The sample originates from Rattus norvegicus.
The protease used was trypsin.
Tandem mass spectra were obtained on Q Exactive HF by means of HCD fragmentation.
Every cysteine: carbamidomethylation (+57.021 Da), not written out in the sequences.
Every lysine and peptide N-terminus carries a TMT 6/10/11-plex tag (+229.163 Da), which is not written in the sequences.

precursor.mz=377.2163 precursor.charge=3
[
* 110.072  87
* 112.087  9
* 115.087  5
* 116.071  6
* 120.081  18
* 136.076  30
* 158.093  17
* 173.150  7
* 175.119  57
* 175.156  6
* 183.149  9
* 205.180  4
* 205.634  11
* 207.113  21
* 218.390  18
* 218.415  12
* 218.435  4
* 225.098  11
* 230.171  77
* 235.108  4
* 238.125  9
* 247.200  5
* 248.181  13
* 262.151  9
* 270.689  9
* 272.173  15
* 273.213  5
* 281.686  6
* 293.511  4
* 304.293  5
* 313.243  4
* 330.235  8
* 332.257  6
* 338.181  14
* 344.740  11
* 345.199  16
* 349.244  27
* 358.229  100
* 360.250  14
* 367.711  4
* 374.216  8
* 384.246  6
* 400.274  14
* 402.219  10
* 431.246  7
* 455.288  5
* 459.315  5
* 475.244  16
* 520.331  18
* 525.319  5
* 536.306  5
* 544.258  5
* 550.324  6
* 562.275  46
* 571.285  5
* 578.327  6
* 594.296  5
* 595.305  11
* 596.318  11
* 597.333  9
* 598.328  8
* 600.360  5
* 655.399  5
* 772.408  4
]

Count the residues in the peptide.
7 residues in total.

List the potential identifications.
1) QPISHYR, probability 0.99

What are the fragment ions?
[(110.072, "imm. H"), (112.087, "imm. R-17"), (136.076, "imm. Y"), (158.093, "y1-17"), (175.119, "y1"), (225.098, "internal SH"), (230.171, "whole tag"), (238.125, "y3(2+)"), (330.235, "a1"), (338.181, "y2"), (358.229, "b1"), (475.244, "y3"), (544.258, "y4-18"), (562.275, "y4"), (655.399, "b4"), (772.408, "y6")]

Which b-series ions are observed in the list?
b1 and b4.

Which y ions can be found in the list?
y1, y2, y3, y4 and y6.